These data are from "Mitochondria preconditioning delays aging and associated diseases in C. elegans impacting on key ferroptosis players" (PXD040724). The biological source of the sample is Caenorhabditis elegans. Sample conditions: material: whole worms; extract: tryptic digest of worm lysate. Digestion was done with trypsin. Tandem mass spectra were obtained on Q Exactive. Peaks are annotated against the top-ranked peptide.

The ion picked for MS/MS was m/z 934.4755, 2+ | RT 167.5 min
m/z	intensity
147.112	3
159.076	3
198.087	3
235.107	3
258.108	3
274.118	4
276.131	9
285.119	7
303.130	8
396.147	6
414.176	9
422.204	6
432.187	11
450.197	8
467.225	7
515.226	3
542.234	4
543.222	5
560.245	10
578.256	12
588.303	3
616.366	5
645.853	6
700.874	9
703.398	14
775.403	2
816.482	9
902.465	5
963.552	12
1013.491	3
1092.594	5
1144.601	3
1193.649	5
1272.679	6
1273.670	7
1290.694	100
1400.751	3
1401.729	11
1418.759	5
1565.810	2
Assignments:
m/z 147.112: y1
m/z 616.366: y5
m/z 703.398: y6
m/z 816.482: y7
m/z 963.552: y8
m/z 1092.594: y9
m/z 1193.649: y10
m/z 1290.694: y11
m/z 645.853: y11++
m/z 1418.759: y12
m/z 1565.810: y13
m/z 159.076: b2
m/z 303.130: b4
m/z 450.197: b5
m/z 578.256: b6
m/z 1272.679: y11-H2O
m/z 1273.670: y11-NH3
m/z 1400.751: y12-H2O
m/z 1401.729: y12-NH3
m/z 700.874: y12-H2O++
m/z 198.087: b3-H2O
m/z 285.119: b4-H2O
m/z 432.187: b5-H2O
m/z 560.245: b6-H2O
m/z 422.204: a5
m/z 235.107: int SF
m/z 588.303: int PTEFL
Peptide matches:
#1 ASGSFQPTEFLSNLLEK (99%)
Elemental formula: C84H130N20O28
Monoisotopic mass: 1866.9363 Da
Precursor error: +0.1 ppm
Explained intensity: 82%
Bonds covered: 11 of 16
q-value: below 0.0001
Neutral mass: 1866.936 Da